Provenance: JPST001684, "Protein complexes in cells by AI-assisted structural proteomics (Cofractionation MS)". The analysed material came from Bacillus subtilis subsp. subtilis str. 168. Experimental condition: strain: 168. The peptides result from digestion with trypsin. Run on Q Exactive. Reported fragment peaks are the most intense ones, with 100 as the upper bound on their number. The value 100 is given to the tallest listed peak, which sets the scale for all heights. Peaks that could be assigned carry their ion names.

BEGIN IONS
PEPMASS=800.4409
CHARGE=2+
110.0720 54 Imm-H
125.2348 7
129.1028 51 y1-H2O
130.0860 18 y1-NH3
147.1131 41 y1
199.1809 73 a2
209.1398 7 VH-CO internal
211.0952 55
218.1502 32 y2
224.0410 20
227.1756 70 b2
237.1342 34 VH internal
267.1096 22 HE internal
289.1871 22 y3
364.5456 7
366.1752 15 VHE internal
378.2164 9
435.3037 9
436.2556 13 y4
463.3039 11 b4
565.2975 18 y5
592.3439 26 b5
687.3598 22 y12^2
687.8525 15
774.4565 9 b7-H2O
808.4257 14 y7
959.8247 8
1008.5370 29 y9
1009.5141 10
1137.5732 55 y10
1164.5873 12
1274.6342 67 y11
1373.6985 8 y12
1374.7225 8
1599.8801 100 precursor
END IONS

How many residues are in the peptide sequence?
Residue count: 14.

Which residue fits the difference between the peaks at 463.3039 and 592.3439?
The spacing comes out at 129.0400. That corresponds to glutamate (E), residue mass 129.0426.

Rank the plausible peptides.
LIVHESIKDEFAAK
Reliability: confident, 99%

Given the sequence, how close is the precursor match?
The mass error is +0.3 ppm, as the calculated m/z is 800.4407.